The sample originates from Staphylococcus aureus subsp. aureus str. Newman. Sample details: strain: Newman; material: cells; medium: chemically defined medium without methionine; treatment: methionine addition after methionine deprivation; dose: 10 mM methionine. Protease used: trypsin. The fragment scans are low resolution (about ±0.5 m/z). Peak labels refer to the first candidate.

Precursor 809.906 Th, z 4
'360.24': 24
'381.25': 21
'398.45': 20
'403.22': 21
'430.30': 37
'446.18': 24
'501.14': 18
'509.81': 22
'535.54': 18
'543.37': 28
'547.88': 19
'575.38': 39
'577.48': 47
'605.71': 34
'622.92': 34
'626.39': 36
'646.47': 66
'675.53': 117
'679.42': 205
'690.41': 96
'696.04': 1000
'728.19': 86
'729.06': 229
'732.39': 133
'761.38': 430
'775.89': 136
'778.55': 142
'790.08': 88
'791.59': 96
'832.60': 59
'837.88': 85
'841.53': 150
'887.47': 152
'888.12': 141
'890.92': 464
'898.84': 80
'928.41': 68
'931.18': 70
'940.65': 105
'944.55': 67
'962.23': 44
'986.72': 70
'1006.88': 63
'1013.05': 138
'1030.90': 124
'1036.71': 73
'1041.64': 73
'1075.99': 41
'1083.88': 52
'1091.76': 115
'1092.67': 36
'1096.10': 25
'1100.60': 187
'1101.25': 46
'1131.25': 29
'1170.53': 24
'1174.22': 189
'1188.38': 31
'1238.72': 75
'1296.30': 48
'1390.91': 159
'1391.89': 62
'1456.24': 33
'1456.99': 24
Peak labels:
y7²⁺	381.25
y4	446.18
b5	543.37
y5	575.38
b11²⁺	622.92
y6	646.47
y12²⁺	675.53
b12²⁺	679.42
b13²⁺	729.06
y13²⁺	732.39
y7	761.38
y14²⁺	775.89
b14²⁺	778.55
y15²⁺	841.53
b16²⁺	887.47
y16²⁺	890.92
y17²⁺	940.65
b17²⁺	944.55
y27³⁺	1013.05
b28³⁺	1030.90
b19²⁺	1036.71
b20-H2O²⁺	1091.76
b20²⁺	1100.60
y21²⁺	1170.53
b21²⁺	1174.22
b22²⁺	1238.72
b23²⁺	1296.30
Candidates, best first:
1) SINIDPEKFAELVVMSNPSKFEDAEDIAK (high, 99%)
Modifications: none
Chemical formula: C143H226N34O49S
Cleavages seen: 18 of 28
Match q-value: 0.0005
Protein match: Uncharacterized protein (NWMN_1196, A0A0H3KG60)
Residues the ladder does not order: S1-I2, N3-D5, P6-K8, F9-E11, P18-S19, D26-A28